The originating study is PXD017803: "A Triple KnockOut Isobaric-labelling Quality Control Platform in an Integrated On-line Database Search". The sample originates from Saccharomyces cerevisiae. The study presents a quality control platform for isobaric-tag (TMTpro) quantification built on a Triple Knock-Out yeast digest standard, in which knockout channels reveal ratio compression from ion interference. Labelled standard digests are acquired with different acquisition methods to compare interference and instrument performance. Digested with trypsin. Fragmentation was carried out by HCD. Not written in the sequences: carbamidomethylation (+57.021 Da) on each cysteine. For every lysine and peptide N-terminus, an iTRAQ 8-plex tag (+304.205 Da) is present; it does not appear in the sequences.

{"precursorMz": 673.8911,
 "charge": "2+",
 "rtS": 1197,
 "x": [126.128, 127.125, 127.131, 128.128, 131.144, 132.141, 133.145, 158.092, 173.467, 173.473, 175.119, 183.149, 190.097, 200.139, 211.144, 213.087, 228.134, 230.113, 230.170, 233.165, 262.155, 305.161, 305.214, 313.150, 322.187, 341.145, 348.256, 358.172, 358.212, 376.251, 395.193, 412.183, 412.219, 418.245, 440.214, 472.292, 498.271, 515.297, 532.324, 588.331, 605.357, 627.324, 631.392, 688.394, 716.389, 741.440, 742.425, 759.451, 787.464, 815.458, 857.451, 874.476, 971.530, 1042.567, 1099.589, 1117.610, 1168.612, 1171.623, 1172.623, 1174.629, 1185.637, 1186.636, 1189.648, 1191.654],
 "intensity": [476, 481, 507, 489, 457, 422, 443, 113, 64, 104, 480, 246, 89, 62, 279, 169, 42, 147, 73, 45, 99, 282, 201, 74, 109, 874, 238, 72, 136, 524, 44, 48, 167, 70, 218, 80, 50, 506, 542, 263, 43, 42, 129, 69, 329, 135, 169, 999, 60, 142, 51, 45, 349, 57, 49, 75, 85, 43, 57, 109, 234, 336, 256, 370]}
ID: APDQVPLFR
Posterior probability: 99%
Lower-ranked matches: none
Molecular formula: C55[13C]7H99N16[15N]O16
Share of listed intensity explained: 49%
Backbone bonds with an ion: 7 of 8
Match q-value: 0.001
From protein: Coronin-like protein (CRN1, Q06440)
Species: Saccharomyces cerevisiae
Neutral mass: 1345.768 Da
Residues the ladder does not order: P6-L7
Assignments: 158.092 y1-NH3, 175.119 y1, 305.161 y2-NH3, 305.214 tag ion, 322.187 y2, 341.145 int PDQ, 348.256 a1, 358.212 int PLF, 376.251 b1, 418.245 y3-NH3, 440.214 int PDQV, 515.297 y4-NH3, 532.324 y4, 588.331 b3, 631.392 y5, 688.394 a4, 716.389 b4, 742.425 y6-NH3, 759.451 y6, 787.464 a5, 815.458 b5, 857.451 y7-NH3, 874.476 y7, 971.530 y8